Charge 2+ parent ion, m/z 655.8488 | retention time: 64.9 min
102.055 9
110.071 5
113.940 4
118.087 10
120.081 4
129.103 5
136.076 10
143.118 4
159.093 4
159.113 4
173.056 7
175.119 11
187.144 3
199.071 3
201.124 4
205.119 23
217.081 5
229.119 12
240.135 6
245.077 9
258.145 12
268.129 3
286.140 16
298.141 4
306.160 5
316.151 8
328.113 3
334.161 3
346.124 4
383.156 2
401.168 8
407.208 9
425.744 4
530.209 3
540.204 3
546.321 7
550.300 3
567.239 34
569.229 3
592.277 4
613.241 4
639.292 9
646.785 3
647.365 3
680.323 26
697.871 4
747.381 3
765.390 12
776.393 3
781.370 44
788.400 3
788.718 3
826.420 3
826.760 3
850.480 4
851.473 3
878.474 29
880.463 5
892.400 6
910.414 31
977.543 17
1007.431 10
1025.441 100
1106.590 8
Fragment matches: 118.087 y_1 | 205.119 y_2 | 334.161 y_3 | 550.300 b_5 | 765.390 b_8 | 878.474 b_9 | 977.543 b_10 | 1106.590 b_11 | 316.151 y_3-H2O | 747.381 b_8-H2O | 850.480 a_9 | 240.135 internal SGI-H2O | 258.145 internal SGI | 102.055 Imm-E | 110.071 Imm-H
First choice: ILGHEASGIVESV
Probability correct: 0.99
Next best: none in contention
Mods: none | Molecular formula: C57H95N15O20 | Calculated monoisotopic mass: 1309.6878 Da | Intensity explained: 25% | Bonds covered: 6 of 12 | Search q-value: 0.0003 | Measured neutral mass: 1309.683 Da | Order taken from the database: I1-E5, A6-G8

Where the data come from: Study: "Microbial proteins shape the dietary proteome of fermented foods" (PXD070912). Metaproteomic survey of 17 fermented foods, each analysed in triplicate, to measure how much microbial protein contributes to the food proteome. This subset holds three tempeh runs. Cleavage enzyme: trypsin. The instrument was Orbitrap Exploris 480, and the fragmentation method was HCD.